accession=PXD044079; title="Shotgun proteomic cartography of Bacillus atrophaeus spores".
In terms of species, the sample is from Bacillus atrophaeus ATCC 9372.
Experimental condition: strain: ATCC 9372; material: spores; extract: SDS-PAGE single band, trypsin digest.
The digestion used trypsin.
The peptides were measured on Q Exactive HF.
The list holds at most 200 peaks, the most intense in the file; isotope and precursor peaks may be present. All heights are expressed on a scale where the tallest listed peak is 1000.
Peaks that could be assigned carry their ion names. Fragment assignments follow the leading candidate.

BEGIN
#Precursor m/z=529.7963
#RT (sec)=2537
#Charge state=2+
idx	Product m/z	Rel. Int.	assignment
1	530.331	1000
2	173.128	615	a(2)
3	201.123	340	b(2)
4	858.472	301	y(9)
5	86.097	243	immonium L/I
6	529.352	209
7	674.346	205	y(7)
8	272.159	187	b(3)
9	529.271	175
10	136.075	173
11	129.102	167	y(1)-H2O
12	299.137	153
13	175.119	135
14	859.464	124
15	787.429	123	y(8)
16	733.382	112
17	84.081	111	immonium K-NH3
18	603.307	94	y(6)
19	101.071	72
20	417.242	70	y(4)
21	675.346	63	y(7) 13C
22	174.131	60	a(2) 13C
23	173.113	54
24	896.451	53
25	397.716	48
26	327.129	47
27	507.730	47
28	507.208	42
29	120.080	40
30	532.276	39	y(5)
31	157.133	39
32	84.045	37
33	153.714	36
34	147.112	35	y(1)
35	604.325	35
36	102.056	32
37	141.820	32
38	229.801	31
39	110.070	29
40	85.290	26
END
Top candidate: TVALAADNGVK
Assignment confidence: 99%
Calculated monoisotopic mass: 1057.5768 Da
Precursor error: +1.2 ppm
Matched intensity: 49%
Backbone bonds with an ion: 7 of 10
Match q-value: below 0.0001
Neutral mass: 1057.578 Da
Order taken from the database: T1-V2, N8-V10